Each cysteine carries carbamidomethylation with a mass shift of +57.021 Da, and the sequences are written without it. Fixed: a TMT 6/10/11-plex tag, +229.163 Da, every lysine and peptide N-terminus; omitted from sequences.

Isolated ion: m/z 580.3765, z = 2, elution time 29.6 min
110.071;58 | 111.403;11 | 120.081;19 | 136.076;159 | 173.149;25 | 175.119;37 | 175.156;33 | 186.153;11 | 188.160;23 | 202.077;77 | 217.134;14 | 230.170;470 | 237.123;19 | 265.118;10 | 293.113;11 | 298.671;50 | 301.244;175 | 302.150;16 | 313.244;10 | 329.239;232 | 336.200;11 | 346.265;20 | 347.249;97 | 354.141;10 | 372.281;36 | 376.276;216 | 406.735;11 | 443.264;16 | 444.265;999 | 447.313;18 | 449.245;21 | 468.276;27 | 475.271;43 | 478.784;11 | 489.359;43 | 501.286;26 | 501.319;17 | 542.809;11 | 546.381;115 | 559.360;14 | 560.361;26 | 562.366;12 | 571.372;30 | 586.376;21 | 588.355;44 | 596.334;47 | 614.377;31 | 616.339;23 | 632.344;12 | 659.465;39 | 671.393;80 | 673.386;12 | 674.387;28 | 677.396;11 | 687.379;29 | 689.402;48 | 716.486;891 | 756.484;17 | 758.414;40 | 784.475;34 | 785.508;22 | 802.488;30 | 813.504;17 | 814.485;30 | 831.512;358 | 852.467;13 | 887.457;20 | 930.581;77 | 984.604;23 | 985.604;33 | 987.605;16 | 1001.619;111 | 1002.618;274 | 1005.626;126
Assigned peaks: 230.170 whole tag, 301.244 a1, 329.239 b1, 376.276 y1, 444.265 b2, 489.359 y2, 501.286 b3, 546.381 y3, 571.372 precursor-H2O 2+, 586.376 a4, 614.377 b4, 659.465 y4, 671.393 b5, 716.486 y5, 756.484 a6, 784.475 b6, 814.485 y6-NH3, 831.512 y6
ID: VN(deam)GLGLK
Assignment confidence: 0.99
Modified residues: deamidation on N2; Chemical formula: C47[13C]8H96N10[15N]2O14; Theoretical neutral mass: 1158.7378 Da; Precursor mass error: +0.6 ppm

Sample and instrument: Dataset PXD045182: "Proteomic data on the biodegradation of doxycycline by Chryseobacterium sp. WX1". The sample was taken from Chryseobacterium sp. P567. Experimental condition: strain: WX1; material: cells; time: 24 h; medium: doxycycline degradation medium. Protease: trypsin. Fragment spectra were generated by HCD and measured on Orbitrap Exploris 480.